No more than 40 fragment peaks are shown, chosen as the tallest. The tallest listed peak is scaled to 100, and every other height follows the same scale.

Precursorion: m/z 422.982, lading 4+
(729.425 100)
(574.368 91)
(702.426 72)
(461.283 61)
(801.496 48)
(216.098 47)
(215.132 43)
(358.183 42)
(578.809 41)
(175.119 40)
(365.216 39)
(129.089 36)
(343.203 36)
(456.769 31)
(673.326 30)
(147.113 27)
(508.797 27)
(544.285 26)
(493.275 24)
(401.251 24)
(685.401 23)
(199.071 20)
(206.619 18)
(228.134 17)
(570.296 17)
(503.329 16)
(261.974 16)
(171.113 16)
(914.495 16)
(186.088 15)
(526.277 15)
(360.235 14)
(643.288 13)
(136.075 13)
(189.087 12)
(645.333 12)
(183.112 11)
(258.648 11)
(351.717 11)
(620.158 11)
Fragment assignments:
- y1, 175.119
- y2, 360.235
- y3, 461.283
- y4, 574.368
- y5, 702.426
- y5^2+, 351.717
- y6, 801.496
- y6^2+, 401.251
- y8^2+, 508.797
- b3, 358.183
- b5, 544.285
- b6, 673.326
- y5-17, 685.401
- y7-17^2+, 456.769
- b5-18, 526.277
- a6, 645.333
- SQ internal, 216.098
- QV internal, 228.134
Best match: SNRVSESQVQLTK(cam)R
Chance of being right: 90%
Next best: none close
Mods: carbamidomethylation on K13 | Formula: C68H121N25O25 | Calculated monoisotopic mass: 1687.8965 Da | Explained intensity: 53% | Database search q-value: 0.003 | Measured neutral mass: 1687.899 Da | Residues the ladder does not order: S1-R3, V4-S5, S7-Q8

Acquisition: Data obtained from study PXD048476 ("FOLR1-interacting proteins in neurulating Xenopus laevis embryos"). Organism(s): Xenopus laevis. Digestion was done with trypsin. What were the spectra measured on? Q Exactive.